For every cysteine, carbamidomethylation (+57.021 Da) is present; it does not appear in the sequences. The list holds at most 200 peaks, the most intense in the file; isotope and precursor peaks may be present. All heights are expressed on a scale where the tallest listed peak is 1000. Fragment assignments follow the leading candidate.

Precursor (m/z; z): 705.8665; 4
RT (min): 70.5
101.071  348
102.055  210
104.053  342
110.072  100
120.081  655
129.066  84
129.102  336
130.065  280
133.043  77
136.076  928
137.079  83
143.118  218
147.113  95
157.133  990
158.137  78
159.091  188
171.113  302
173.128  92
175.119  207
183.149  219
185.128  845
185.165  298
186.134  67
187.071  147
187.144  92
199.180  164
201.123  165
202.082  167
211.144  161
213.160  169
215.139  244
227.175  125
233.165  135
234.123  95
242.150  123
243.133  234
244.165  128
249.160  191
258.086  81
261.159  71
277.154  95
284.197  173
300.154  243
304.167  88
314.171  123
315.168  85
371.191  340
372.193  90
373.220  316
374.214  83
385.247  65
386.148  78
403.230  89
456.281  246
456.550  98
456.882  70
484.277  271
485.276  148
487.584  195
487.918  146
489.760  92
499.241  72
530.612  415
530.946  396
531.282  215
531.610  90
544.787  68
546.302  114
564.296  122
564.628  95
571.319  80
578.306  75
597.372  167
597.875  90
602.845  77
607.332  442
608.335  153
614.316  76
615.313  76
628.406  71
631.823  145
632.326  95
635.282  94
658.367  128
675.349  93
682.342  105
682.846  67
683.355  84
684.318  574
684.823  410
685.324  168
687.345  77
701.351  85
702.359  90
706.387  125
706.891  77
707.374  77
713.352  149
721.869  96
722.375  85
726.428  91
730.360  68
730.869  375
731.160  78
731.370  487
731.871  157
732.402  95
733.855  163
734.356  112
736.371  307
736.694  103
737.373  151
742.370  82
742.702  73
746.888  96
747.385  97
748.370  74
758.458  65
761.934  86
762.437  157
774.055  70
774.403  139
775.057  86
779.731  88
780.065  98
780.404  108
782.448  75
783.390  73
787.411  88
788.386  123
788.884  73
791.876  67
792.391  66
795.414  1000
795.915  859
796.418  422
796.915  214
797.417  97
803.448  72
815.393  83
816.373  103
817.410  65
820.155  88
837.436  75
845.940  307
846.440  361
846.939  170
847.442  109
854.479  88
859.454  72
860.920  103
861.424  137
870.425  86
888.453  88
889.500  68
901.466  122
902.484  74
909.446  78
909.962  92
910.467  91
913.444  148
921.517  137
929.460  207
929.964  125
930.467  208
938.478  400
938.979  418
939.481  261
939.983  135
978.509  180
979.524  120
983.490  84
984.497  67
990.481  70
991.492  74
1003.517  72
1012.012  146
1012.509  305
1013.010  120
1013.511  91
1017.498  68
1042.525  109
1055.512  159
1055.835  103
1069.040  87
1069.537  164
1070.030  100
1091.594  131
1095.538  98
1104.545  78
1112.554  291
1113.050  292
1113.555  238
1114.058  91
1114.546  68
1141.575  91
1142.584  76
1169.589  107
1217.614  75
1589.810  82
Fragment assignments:
746.888 y12++
1589.810 y13 +P
795.414 y13++
530.612 y13+++
845.940 y14++ +T
564.296 y14+++
909.962 y15++ +Q
938.478 y16++ +G
1012.012 y17++ +F
1069.040 y18++ +N
1112.554 y19++ +S
779.731 y20+++ +I
817.410 y21+++ +I
185.128 b2 +AL
314.171 b3 +E
371.191 b4 +G
484.277 b5 +I
597.372 b6 +I
658.367 y11-NH3++
837.436 y14-NH3++
901.466 y15-NH3++
929.460 y16-H2O++
1003.517 y17-NH3++
1042.525 b19-NH3++
157.133 a2
701.351 parent-H2O++++
300.154 int. LEG
101.071 immonium Q
102.055 immonium E
110.072 immonium H
120.081 immonium F
133.043 immonium C(cam)
158.137 a2 isotope
186.134 b2 isotope
372.193 b4 isotope
485.276 b5 isotope
530.946 y13+++ isotope
531.282 y13+++ 2nd isotope
564.628 y14+++ isotope
747.385 y12++ isotope
780.065 y20+++ isotope
780.404 y20+++ 2nd isotope
795.915 y13++ isotope
796.418 y13++ 2nd isotope
796.915 y13++ 3rd isotope
846.440 y14++ isotope
846.939 y14++ 2nd isotope
847.442 y14++ 3rd isotope
910.467 y15++ isotope
929.964 y16-H2O++ isotope
930.467 y16-H2O++ 2nd isotope
938.979 y16++ isotope
939.481 y16++ 2nd isotope
939.983 y16++ 3rd isotope
1012.509 y17++ isotope
1013.010 y17++ 2nd isotope
1013.511 y17++ 3rd isotope
1069.537 y18++ isotope
1070.030 y18++ 2nd isotope
1113.050 y19++ isotope
1113.555 y19++ 2nd isotope
1114.058 y19++ 3rd isotope
Top candidate: ALEGIISNFGQTPCQ(deam)LLKEPHPTRL, fairly confident
PTMs: deamidation on Q15 | Calculated mass: 2819.4640 Da | Mass error: -9.6 ppm | Bond coverage: 12 of 24 | Protein's organism: Homo sapiens | Precursor neutral mass: 2819.437 Da | Residues the ladder does not order: A1-L2, C14-L25

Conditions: The sample under study is from Homo sapiens. The sample: extract: K-GG peptide immunoprecipitation; dose: 15 mg protein input. Fragmented by HCD.